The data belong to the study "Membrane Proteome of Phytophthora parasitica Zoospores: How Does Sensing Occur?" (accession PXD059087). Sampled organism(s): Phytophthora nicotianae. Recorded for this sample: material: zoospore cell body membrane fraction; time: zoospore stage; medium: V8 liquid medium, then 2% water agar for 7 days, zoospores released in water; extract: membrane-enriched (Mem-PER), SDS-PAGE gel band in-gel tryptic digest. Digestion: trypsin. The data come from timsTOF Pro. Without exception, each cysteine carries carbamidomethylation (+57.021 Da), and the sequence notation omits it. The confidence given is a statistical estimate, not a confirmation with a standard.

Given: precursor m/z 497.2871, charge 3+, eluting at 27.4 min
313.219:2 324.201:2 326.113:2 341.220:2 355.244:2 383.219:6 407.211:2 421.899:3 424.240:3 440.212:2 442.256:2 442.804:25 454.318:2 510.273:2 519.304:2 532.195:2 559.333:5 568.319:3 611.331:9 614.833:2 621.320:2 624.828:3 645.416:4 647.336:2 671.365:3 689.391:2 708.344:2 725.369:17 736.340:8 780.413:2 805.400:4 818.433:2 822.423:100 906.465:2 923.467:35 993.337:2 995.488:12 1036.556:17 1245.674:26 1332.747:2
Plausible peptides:
#1 LLQVLTPNLDHAR, 99%
Modifications: none; Mass error: -1.2 ppm; Intensity explained: 70%; Observed mass: 1488.839 Da
Matched peaks: 341.220: int(LQV); 383.219: y3; 421.899: y11 3+; 440.212: int(PNLD); 510.273: y9-NH3 2+; 568.319: y10 2+; 611.331: y5; 708.344: y6-NH3; 725.369: y6; 805.400: y7-NH3; 822.423: y7; 923.467: y8; 1036.556: y9; 1245.674: y11-H2O